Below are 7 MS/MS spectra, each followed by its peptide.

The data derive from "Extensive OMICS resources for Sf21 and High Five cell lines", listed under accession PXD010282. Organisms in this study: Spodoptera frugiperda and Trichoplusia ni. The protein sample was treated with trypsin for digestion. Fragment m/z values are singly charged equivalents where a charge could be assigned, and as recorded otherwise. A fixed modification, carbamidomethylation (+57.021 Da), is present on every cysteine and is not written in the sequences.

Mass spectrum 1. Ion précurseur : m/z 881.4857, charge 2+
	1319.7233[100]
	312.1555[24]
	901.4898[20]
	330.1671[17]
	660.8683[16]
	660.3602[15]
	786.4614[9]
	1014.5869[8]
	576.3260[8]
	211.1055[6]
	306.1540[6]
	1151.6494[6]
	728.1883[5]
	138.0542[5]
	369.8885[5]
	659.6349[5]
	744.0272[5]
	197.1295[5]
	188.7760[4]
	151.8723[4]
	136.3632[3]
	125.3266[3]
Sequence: EVTIPAHIDIFHLTR [90%]
PTMs: none; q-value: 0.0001; Measured neutral mass: 1760.957 Da
Annotated peaks:
1319.72  y11
312.16  b3-H2O
901.49  y7
330.17  b3
660.36  y11^2
786.46  y6
1014.59  y8
576.33  y9^2
211.11  b2-H2O
306.15  internal-PAH
1151.65  y9

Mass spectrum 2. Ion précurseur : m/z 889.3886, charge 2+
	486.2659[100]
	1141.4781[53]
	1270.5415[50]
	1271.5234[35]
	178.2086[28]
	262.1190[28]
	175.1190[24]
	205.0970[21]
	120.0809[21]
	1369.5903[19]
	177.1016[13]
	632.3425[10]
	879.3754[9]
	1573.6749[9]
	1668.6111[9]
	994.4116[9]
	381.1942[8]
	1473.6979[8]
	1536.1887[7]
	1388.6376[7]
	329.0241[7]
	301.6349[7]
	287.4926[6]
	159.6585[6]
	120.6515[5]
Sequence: GFGFVEFDDYDPVDR [99%]
PTMs: none; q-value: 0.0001; Measured neutral mass: 1776.763 Da
Annotated peaks:
486.27  y4
1141.48  y9
262.12  b3
175.12  y1
205.10  b2
120.08  immonium F
1369.59  y11
177.10  a2
879.38  y7
1573.67  y13
994.41  y8

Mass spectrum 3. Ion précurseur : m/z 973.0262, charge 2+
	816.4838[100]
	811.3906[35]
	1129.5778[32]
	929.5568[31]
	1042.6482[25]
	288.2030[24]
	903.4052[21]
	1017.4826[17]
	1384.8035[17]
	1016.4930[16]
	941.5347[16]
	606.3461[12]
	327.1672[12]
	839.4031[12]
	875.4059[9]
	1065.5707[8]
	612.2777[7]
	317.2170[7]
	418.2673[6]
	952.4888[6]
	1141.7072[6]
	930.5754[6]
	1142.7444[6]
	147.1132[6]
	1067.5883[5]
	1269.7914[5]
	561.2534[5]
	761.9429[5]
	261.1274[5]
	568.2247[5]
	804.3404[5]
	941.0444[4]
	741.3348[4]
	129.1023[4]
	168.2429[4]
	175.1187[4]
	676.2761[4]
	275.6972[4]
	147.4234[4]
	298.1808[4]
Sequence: LM(ox)YHDQVIIPLSTTGLK [99%]
PTMs: oxidation on M2; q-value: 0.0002; Measured neutral mass: 1944.038 Da
Annotated peaks:
816.48  y8
1129.58  b9
929.56  y9
1042.65  y10
903.41  b7
1384.80  y13
1016.49  b8
606.35  y6
839.40  b7-CH4SO
875.41  a7
1065.57  b9-CH4SO
612.28  b5-CH4SO
317.22  y3
418.27  y4
952.49  b8-CH4SO
1141.71  y11
147.11  y1
1269.79  y12
561.25  b4
261.13  b2
804.34  b6
129.10  y1-H2O
676.28  b5

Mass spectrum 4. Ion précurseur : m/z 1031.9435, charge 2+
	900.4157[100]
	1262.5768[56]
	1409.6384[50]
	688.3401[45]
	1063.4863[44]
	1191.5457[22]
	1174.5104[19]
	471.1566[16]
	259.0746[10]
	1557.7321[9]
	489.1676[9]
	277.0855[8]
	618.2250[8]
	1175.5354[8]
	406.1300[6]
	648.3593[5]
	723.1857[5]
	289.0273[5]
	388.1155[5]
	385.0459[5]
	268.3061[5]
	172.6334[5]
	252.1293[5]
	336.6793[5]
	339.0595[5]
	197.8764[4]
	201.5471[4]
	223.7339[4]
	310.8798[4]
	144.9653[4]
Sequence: EM(ox)ETFFAQYPDAGAGEGAR [90%]
PTMs: oxidation on M2; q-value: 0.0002; Measured neutral mass: 2061.872 Da
Annotated peaks:
900.42  y10
1262.58  y13
1409.64  y14
688.34  y8
1063.49  y11
1191.55  y12
1174.51  y12-NH3
259.07  b2-H2O
489.17  b4-H2O
277.09  b2
406.13  b3
388.12  b3-H2O

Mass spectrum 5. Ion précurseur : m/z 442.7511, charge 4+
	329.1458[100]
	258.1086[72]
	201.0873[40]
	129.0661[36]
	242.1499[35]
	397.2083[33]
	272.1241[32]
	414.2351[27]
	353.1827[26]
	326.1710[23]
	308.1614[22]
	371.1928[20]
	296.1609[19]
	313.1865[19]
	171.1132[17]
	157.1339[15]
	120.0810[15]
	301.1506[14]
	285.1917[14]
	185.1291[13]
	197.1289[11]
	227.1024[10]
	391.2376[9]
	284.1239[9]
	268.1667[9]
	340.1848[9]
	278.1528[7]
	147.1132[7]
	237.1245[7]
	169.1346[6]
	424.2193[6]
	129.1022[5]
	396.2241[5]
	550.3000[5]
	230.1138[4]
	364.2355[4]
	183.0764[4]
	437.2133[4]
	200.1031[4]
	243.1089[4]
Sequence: IIHADIKPDNFLLMK [90%]
PTMs: none; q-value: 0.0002; Measured neutral mass: 1766.975 Da
Annotated peaks:
120.08  immonium F
391.24  y3
278.15  y2
147.11  y1
129.10  y1-H2O
550.30  b5
364.24  b3

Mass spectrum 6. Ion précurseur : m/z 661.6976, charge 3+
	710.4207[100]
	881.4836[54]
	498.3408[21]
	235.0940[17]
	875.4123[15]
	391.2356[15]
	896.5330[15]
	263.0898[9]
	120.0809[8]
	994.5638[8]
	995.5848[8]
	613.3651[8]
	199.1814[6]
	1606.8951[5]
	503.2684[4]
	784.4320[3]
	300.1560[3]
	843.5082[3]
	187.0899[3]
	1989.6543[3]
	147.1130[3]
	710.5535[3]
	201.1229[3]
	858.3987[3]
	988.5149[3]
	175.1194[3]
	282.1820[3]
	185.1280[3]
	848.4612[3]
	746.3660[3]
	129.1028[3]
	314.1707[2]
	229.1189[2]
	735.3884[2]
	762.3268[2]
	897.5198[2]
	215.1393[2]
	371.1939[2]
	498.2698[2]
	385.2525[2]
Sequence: LIEENFELVSVPDILPR [99%]
PTMs: none; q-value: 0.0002; Measured neutral mass: 1982.071 Da
Annotated peaks:
710.42  y6
498.34  y4
875.41  b7
896.53  y8
120.08  immonium F
995.58  y9
613.37  y5
199.18  a2
201.12  internal-DI-CO
858.40  b7-NH3
988.51  b8
175.12  y1
746.37  b6
229.12  internal-DI
385.25  y3

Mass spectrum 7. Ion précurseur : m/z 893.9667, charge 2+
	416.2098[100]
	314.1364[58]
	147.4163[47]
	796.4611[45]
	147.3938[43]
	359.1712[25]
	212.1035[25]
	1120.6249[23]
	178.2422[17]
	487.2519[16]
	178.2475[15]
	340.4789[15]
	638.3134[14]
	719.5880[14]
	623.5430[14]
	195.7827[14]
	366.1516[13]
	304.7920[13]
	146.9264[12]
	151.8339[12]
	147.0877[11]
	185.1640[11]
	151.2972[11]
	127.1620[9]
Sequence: (pyro)-QLEPTDPNLPVLAPGDK [90%]
PTMs: cyclisation to pyroglutamate on the N-terminus; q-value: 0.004; Measured neutral mass: 1785.919 Da
Annotated peaks:
416.21  y4
314.14  internal-PTD
796.46  y8
1120.62  y11
487.25  y5
638.31  internal-PTDPNL